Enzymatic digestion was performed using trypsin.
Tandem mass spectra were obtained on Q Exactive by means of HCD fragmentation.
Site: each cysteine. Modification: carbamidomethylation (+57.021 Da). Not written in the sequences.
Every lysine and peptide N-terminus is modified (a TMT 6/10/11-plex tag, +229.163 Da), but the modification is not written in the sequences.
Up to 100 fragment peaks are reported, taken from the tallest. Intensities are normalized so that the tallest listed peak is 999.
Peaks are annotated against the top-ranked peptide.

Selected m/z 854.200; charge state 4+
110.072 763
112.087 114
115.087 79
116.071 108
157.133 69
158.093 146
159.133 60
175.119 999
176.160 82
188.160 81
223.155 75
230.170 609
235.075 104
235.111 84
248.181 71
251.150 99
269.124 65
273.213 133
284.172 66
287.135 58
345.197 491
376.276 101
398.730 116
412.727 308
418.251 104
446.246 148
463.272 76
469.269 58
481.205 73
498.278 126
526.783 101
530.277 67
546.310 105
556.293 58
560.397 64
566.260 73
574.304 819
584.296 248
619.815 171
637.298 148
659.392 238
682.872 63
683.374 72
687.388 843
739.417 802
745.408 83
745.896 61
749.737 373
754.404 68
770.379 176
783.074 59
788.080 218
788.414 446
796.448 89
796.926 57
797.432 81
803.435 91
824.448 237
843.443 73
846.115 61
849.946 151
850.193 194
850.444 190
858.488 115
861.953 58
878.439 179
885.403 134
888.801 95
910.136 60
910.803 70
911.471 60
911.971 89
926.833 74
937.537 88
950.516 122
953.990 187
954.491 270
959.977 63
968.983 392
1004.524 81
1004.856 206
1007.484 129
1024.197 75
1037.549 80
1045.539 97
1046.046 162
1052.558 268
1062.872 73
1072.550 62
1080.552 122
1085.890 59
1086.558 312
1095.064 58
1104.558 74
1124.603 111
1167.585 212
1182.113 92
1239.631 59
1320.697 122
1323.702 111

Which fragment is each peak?
mz,ion
175.119,y1 +R
566.260,y4 +M(diox)VE
637.298,y5 +A
878.439,y7 +QL
1007.484,y8 +E
682.872,y9++ +K
739.417,y10++ +L
796.926,y11++ +D
953.990,y14++ +GQE
749.737,y17+++ +ALR
788.080,y18+++ +D
345.197,b1 +D
446.246,b2 +T
574.304,b3 +Q
687.388,b4 +L
824.448,b5 +H
412.727,b5++
937.537,b6 +L
469.269,b6++
1052.558,b7 +D
526.783,b7++
1167.585,b8 +D
584.296,b8++
619.815,b9++ +A
754.404,b11++ +LR
911.471,b14++ +GQE
968.983,b15++ +D
846.115,b18+++ +LKE
888.801,b19+++ +Q
1004.524,b22+++ +LAM(diox)
1037.549,b23+++ +V
1080.552,b24+++ +E
158.093,y1-NH3
287.135,y2-NH3
788.414,y11-NH3++
556.293,b3-H2O
745.408,b11-H2O++
745.896,b11-NH3++
959.977,b15-H2O++
1323.702,b19-H2O++
418.251,a2
546.310,a3
659.392,a4
796.448,a5
849.946,precursor-NH3++++
223.155,LH-CO internal
235.075,AM(diox) internal
251.150,LH internal
481.205,HLDD internal
110.072,imm. H
112.087,imm. R-NH3
230.170,whole tag
683.374,y9++ isotope
797.432,y11++ isotope
850.193,precursor-NH3++++ isotope
850.444,precursor-NH3++++ 2nd isotope
911.971,b14++ isotope
954.491,y14++ isotope
1004.856,b22+++ isotope

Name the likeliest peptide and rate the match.
1) DTQLHLDDALRGQEDLKEQLAM(diox)VER: high

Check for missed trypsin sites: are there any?
Number missed: 2, directly after R11 and K17.

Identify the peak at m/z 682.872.
The peak at m/z 682.872 comes from y9++, that is, the last 9 residues (KEQLAMVER), charge 2+.